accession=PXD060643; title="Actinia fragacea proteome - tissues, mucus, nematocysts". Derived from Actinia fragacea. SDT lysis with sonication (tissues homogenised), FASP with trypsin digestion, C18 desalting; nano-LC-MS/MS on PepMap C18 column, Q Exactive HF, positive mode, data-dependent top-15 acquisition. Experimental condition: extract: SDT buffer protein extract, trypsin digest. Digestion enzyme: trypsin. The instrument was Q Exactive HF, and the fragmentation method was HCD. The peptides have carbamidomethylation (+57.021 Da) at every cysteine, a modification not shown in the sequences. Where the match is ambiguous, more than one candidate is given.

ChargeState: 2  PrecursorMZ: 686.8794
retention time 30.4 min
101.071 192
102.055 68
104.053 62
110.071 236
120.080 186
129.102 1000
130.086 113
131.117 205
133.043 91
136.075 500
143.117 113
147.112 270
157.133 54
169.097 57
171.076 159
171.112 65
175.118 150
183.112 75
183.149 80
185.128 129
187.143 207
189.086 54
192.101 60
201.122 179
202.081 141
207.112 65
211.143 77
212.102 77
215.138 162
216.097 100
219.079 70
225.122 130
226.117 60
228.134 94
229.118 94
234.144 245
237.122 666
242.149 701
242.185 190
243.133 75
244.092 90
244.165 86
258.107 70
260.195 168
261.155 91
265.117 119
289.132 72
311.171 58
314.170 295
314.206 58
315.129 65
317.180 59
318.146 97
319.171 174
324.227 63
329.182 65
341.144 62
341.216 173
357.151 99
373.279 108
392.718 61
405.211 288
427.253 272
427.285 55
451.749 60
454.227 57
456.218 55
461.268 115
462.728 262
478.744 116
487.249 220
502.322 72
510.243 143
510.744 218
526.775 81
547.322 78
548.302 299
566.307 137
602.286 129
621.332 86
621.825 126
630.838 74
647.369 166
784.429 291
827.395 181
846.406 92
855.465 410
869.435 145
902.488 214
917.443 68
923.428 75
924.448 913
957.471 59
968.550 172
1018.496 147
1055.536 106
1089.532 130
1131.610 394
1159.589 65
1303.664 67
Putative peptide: IQYLAHVSGGLSK, probability 0.99
Modifications: none | Precursor error: -5.0 ppm | Bond coverage: 9 of 12 | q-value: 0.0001 | Protein match: Myosin heavy chain, striated muscle-like isoform X1 (LOC116299520, A0A6P8IE54) | Protein positions: 187-199 | Termini: one end was not made by the enzyme
What each peak is:
| m/z | ion |
|---|---|
| 147.112 | y1 |
| 234.144 | y2 |
| 461.268 | y5 |
| 548.302 | y6 |
| 647.369 | y7 |
| 784.429 | y8 |
| 392.718 | y8²⁺ |
| 855.465 | y9 |
| 968.550 | y10 |
| 1131.610 | y11 |
| 566.307 | y11²⁺ |
| 242.149 | b2 |
| 405.211 | b3 |
| 129.102 | y1-H2O |
| 130.086 | y1-NH3 |
| 621.332 | y12-H2O²⁺ |
| 621.825 | y12-NH3²⁺ |
| 225.122 | b2-NH3 |
| 202.081 | internal SGG |
| 228.134 | internal GGL |
| 101.071 | imm(Q) |
| 110.071 | imm(H) |
| 136.075 | imm(Y) |